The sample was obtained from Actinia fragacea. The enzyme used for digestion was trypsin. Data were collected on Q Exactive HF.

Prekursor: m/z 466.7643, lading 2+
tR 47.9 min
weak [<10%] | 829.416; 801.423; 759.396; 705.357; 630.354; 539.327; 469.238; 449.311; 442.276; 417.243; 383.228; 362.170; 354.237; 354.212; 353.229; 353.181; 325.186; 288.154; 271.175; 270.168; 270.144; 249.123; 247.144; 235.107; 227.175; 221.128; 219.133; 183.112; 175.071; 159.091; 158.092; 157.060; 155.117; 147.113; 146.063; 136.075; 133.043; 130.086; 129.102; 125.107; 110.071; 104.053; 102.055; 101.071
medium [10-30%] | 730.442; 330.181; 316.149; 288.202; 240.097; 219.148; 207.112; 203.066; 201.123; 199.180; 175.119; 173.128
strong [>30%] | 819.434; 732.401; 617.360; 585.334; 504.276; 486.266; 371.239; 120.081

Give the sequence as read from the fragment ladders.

Taking the precursor at m/z 466.7643 with its charge of 2+, we get a neutral mass of 931.514 Da.

The y ladder begins at 19.018 (water plus a proton) and is read from the C-terminus:
y1 175.119: +156.101 = R
y3 371.239: +196.120 = a gap that could be P + V
y4 486.266: +115.027 = D
y5 585.334: +99.068 = V
y6 732.401: +147.067 = F
y7 819.434: +87.033 = S
Going from the last y ion to the whole peptide (MH+): 113.09 = L/I

What the steps support is LSFVD[196.120 Da]R; they leave the rest open. I and L are not distinguished.

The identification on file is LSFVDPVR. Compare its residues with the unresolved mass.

The gap of 196.120 is PV, calculated 196.121.
Its calculated mass is 931.513 Da, and the precursor gives 931.514.

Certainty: firm
Assigned peaks: 120.081 is F immonium; 158.092 is y1-17; 173.128 is a2; 175.119 is y1; 183.112 is b2-18; 201.123 is b2; 207.112 is SF-28 internal; 219.148 is FV-28 internal; 235.107 is SF internal; 247.144 is FV internal; 330.181 is b3-18; 353.229 is y3-18; 354.212 is y3-17; 362.170 is FVD internal; 371.239 is y3; 469.238 is y4-17; 486.266 is y4; 585.334 is y5; 732.401 is y6; 801.423 is y7-18; 819.434 is y7